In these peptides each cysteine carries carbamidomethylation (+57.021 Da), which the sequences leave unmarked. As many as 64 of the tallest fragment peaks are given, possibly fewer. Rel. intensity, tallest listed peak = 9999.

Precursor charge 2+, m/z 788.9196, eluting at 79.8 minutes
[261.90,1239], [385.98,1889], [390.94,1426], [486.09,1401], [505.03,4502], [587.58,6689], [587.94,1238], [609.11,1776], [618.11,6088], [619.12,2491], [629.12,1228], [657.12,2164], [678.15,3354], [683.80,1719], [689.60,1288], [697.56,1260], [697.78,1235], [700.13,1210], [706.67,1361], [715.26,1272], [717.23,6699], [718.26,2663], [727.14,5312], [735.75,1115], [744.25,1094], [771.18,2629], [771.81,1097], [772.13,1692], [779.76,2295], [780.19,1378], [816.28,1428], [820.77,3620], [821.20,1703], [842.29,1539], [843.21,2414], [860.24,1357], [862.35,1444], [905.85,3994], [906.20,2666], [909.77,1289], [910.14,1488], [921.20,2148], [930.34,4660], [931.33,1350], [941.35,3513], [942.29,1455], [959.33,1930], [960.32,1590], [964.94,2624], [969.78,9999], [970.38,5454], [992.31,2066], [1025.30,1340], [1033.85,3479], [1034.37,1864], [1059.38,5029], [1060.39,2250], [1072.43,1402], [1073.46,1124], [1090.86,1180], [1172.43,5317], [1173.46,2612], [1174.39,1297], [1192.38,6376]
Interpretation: FGTVLENVVLNESR
Reliability: very strong
Next best: none
Mods: none; Chemical formula: C69H113N19O23; Theoretical neutral mass: 1575.8257 Da; Explained intensity: 41%; Bonds covered: 10 of 13; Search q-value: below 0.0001; Precursor neutral mass: 1575.825 Da; Stretches of unproven order: G2-V4, S13-R14
What each peak is:
[261.90,1239] [y2], [385.98,1889] [unknown], [390.94,1426] [y3], [486.09,1401] [unknown], [505.03,4502] [y4], [587.58,6689] [unknown], [587.94,1238] [unknown], [609.11,1776] [unknown], [618.11,6088] [y5], [619.12,2491] [y5 M+1], [629.12,1228] [b6-H2O], [657.12,2164] [unknown], [678.15,3354] [unknown], [683.80,1719] [unknown], [689.60,1288] [unknown], [697.56,1260] [unknown], [697.78,1235] [unknown], [700.13,1210] [unknown], [706.67,1361] [unknown], [715.26,1272] [y13++], [717.23,6699] [y6], [718.26,2663] [y6 M+1], [727.14,5312] [unknown], [735.75,1115] [unknown], [744.25,1094] [b7-NH3], [771.18,2629] [unknown], [771.81,1097] [unknown], [772.13,1692] [unknown], [779.76,2295] [p-H2O++], [780.19,1378] [unknown], [816.28,1428] [y7], [820.77,3620] [unknown], [821.20,1703] [unknown], [842.29,1539] [b8-H2O], [843.21,2414] [b8-NH3], [860.24,1357] [b8], [862.35,1444] [unknown], [905.85,3994] [unknown], [906.20,2666] [unknown], [909.77,1289] [unknown], [910.14,1488] [unknown], [921.20,2148] [unknown], [930.34,4660] [y8], [931.33,1350] [y8 M+1], [941.35,3513] [b9-H2O], [942.29,1455] [unknown], [959.33,1930] [b9], [960.32,1590] [unknown], [964.94,2624] [unknown], [969.78,9999] [unknown], [970.38,5454] [unknown], [992.31,2066] [unknown], [1025.30,1340] [unknown], [1033.85,3479] [unknown], [1034.37,1864] [unknown], [1059.38,5029] [y9], [1060.39,2250] [y9 M+1], [1072.43,1402] [b10], [1073.46,1124] [b10 M+1], [1090.86,1180] [unknown], [1172.43,5317] [y10], [1173.46,2612] [y10 M+1], [1174.39,1297] [unknown], [1192.38,6376] [unknown]

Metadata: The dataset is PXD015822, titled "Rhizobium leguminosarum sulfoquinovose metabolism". The sample was taken from Rhizobium cf. leguminosarum. Experimental condition: material: whole cell lysate; treatment: sulfoquinovose. The proteins were cleaved with trypsin. Data were collected with CID fragmentation on LTQ Orbitrap Elite. Fragment m/z values are accurate only to about 0.5.